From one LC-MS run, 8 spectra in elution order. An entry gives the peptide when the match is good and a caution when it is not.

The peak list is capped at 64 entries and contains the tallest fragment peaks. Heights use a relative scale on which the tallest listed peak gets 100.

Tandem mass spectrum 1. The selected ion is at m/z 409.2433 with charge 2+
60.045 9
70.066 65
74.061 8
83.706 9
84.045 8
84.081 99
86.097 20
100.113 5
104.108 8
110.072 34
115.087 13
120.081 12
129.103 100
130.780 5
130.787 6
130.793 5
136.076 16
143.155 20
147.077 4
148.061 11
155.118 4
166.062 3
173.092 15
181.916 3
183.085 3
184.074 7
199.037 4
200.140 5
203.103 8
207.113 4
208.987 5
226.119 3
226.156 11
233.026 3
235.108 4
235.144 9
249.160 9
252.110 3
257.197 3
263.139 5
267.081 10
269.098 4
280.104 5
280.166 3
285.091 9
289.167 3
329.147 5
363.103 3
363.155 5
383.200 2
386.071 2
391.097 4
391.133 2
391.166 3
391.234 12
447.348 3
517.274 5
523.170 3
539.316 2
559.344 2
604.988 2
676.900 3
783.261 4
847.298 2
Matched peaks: no ion series assigned
Peptide call: no confident match

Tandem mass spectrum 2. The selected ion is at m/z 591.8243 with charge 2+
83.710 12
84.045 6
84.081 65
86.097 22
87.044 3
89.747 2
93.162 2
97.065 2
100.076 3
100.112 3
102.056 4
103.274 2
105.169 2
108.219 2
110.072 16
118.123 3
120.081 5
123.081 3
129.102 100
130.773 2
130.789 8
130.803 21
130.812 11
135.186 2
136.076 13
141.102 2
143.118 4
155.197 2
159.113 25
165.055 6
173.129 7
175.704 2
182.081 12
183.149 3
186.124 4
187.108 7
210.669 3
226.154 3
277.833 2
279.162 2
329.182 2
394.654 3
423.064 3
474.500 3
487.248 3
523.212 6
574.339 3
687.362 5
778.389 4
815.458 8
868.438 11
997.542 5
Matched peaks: no ion series assigned
Peptide call: none found

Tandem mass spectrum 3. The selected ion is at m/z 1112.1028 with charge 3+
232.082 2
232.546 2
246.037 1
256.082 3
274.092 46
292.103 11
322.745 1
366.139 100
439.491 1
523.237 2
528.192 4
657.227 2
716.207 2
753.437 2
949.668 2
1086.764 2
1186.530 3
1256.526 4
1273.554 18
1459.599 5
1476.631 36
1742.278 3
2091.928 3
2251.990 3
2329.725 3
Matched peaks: no ion series assigned
Peptide call: none found

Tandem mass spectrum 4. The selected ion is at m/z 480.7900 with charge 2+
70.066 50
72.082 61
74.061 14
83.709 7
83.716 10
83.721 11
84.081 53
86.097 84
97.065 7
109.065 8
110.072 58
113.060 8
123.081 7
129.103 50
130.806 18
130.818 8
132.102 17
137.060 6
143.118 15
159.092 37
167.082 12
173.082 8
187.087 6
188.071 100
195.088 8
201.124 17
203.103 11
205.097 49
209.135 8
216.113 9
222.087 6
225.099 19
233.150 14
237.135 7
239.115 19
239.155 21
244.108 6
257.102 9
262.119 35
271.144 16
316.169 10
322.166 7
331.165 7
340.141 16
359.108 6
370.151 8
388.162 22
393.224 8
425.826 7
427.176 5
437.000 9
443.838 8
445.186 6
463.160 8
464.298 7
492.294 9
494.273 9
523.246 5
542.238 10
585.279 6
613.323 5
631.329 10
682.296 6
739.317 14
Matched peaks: no ion series assigned
Peptide call: not identified

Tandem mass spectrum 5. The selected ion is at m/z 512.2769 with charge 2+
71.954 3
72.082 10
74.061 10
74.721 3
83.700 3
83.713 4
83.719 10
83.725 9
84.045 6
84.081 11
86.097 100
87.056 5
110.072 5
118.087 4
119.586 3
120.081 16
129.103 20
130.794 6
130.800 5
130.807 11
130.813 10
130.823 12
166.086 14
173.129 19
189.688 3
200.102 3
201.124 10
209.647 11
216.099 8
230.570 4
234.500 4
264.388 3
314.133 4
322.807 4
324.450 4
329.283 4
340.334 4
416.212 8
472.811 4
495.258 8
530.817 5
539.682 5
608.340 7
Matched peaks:
74.061: immonium T
84.081: immonium K-NH3
86.097: immonium L/I
87.056: immonium N
120.081: immonium F
166.086: y1
173.129: a2
201.124: b2
216.099: int. TN
416.212: b4
495.258: y4
608.340: y5
Peptide call: ISTNLKNSF
Posterior probability: 0.65
Alternatives: something unlisted (0.35)

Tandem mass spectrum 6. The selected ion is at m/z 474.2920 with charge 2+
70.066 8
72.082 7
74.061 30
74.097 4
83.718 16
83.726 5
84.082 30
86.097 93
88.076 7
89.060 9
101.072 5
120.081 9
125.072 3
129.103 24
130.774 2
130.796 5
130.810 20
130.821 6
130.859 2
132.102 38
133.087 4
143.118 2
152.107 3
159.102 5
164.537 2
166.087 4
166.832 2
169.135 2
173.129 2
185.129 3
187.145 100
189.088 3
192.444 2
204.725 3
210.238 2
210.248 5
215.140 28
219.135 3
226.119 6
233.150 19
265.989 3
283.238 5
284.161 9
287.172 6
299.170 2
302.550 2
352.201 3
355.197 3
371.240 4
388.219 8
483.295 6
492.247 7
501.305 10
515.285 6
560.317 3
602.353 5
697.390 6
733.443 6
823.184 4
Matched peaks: no ion series assigned
Peptide call: none found

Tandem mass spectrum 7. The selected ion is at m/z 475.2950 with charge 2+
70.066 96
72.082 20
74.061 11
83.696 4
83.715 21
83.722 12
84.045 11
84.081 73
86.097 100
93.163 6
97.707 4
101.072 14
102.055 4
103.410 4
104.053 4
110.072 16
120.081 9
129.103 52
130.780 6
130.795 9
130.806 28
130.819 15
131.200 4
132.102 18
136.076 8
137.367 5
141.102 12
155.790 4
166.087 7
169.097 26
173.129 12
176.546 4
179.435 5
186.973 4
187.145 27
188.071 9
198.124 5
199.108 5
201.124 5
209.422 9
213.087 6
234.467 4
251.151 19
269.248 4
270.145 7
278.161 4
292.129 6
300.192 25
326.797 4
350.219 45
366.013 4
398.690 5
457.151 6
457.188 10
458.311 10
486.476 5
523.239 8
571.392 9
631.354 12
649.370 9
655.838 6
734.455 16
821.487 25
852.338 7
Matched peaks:
72.082: immonium V
84.081: immonium K-NH3
86.097: immonium L/I
132.102: y1
136.076: immonium Y
198.124: b2-H2O
199.108: b2-NH3
458.311: y4
571.392: y5
734.455: y6
821.487: y7
Peptide call: KSYLAVRL
Posterior probability: 0.95
Bonds covered: 5 of 7

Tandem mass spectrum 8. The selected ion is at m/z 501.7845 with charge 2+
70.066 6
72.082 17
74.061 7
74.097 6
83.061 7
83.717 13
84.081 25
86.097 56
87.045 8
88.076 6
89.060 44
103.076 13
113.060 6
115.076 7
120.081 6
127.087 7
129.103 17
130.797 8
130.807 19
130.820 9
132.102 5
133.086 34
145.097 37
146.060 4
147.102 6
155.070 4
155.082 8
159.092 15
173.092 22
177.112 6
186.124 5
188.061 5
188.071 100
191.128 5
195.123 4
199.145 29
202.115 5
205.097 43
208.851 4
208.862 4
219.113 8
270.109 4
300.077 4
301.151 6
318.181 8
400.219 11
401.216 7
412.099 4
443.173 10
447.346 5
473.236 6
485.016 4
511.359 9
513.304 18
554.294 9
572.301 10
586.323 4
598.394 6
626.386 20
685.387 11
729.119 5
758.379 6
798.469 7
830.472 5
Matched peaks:
72.082: immonium V
74.061: immonium T
84.081: immonium K-NH3
86.097: immonium L/I
145.097: a2
155.082: b2-H2O
159.092: immonium W
173.092: b2
205.097: y1
270.109: b3-H2O
301.151: int. DGK
318.181: y2
400.219: int. DGKV
473.236: b5
554.294: b6-H2O
572.301: b6
685.387: b7
798.469: b8
830.472: y7
Peptide call: ATDGKVLLW
Posterior probability: 0.90
Bonds covered: 5 of 8

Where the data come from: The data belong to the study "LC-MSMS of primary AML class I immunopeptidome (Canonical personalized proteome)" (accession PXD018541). The sample was sourced from Homo sapiens. About 98 million thawed leukemic blasts were snap-frozen. MHC class I peptides were immunopurified and analysed by label-free LC-MS/MS on a Q Exactive HF, mostly in two technical replicates per sample. Conditions of this sample: material: leukemic blasts; clinical group: acute myeloid leukemia; extract: MHC class I peptides. Sample preparation did not include digestion with a protease. The mass spectrometer was Q Exactive HF.